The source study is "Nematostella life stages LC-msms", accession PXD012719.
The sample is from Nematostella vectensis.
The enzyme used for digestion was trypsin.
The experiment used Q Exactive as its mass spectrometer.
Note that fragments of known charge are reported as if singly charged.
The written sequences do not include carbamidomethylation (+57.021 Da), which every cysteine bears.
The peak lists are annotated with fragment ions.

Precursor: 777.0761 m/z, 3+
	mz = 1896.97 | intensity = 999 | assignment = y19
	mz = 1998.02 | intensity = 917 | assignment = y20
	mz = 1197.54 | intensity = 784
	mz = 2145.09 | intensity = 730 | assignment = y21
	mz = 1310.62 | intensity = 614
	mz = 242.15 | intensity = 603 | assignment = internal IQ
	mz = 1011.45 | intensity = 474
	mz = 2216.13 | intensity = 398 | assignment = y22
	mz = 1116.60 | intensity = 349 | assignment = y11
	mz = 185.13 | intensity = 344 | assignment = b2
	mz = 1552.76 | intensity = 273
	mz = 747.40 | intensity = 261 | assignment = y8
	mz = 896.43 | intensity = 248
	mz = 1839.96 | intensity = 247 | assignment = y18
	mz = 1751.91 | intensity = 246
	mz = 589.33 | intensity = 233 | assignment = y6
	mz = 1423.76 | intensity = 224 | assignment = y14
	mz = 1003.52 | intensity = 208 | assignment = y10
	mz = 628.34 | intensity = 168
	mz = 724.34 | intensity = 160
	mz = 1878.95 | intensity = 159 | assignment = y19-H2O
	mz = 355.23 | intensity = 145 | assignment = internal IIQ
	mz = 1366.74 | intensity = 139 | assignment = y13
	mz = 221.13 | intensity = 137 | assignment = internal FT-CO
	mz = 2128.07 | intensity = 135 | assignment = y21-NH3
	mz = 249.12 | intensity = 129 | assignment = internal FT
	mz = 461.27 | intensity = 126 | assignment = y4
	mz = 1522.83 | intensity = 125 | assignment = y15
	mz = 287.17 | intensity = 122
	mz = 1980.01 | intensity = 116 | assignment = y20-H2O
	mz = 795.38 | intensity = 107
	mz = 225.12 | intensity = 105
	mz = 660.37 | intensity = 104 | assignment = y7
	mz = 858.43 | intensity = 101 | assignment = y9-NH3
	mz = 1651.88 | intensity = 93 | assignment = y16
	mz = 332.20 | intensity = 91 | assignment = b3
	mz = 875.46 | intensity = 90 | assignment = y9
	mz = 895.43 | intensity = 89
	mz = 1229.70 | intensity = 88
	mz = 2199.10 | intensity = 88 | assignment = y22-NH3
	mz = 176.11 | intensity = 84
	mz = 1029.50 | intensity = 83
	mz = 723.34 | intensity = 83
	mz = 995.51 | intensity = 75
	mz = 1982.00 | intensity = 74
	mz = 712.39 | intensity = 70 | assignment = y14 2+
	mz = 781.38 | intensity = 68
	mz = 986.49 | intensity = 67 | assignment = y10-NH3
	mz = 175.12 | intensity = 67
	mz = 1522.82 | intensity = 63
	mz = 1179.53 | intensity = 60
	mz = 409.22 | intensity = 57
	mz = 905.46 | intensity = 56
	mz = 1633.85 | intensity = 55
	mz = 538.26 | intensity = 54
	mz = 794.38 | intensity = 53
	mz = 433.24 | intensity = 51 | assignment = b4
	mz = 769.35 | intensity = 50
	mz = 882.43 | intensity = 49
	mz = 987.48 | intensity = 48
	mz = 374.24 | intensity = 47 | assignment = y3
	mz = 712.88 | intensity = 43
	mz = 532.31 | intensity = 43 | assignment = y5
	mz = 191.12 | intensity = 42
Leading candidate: IAFTGSTEVGHIIQQSAGASNLK, very strong, 99%
Modified residues: none
Molecular formula: C101H165N29O34
Theoretical neutral mass: 2328.2074 Da
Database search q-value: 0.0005
Protein: Aldehyde dehydrogenase domain-containing protein (NEMVEDRAFT_v1g179476, A7RLS5)
Protein positions: 264-286
Organism: Nematostella vectensis
Measured neutral mass: 2328.206 Da
Residues whose order the peaks leave open: S6-T7, H11-I12, N21-K23